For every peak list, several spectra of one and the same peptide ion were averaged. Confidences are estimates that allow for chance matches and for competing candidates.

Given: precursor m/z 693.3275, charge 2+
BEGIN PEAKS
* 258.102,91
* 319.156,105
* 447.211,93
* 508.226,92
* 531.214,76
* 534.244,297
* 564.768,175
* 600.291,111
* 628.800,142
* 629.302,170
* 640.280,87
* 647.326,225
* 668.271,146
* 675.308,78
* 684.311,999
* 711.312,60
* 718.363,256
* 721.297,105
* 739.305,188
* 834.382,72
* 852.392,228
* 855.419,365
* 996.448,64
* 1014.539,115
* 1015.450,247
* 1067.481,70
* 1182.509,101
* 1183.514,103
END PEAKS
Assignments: 319.156 is y3, 447.211 is y5, 534.244 is y6, 647.326 is y7, 718.363 is y8, 855.419 is y9, 1015.450 is y10, 508.226 is y10^2, 564.768 is y11^2, 600.291 is y12^2, 628.800 is y13^2, 258.102 is b3, 531.214 is b5, 668.271 is b6, 739.305 is b7, 852.392 is b8, 996.448 is b10, 1067.481 is b11, 1182.509 is b12, 721.297 is b7-H2O, 834.382 is b8-H2O, 640.280 is a6, 711.312 is a7, 684.311 is parent-H2O^2, 629.302 is y13^2+i, 1183.514 is b12+i
Assignment: EGALC[+57.0215]HAISGADGK (very high)
Modifications: carbamidomethylation on C5
Calculated monoisotopic mass: 1384.6405 Da
Residues whose order the peaks leave open: G13-K14

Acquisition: Sample organism: Zea mays. Note that fragmentation was by CID.